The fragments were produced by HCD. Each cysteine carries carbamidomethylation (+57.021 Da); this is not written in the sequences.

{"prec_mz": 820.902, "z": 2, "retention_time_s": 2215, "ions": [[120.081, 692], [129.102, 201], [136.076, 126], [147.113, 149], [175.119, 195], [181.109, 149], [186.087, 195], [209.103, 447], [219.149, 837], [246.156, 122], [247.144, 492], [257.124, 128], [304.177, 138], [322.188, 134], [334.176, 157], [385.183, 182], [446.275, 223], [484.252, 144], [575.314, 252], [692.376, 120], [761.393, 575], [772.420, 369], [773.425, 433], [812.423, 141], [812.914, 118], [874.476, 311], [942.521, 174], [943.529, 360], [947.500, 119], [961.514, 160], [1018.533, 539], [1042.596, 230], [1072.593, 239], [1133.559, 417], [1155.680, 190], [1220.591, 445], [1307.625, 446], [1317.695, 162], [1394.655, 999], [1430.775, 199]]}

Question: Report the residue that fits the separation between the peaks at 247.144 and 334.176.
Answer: Taking the difference yields 87.032, in agreement with serine (S), residue mass 87.032.

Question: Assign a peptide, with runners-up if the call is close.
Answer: {"VFSSSDGSLWETVAR": "99%"}

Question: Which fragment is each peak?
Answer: imm F 120.081, y1 175.119, a2 219.149, y2 246.156, b2 247.144, b3 334.176, y4 446.275, y5 575.314, y6 761.393, y7 874.476, y8 961.514, y9 1018.533, y10 1133.559, y11 1220.591, y12 1307.625, y13 1394.655

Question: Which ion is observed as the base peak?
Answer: Ion y13 is the peak at m/z 1394.655: the last 13 residues (SSSDGSLWETVAR), charge 1+.

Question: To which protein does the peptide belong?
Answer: Integrator complex assembly factor BRAT1 (BRAT1, Q6PJG6), residues 271 to 285.

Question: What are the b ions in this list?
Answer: b2 and b3.

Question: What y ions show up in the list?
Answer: y1, y2, y4, y5, y6, y7, y8, y9, y10, y11, y12 and y13.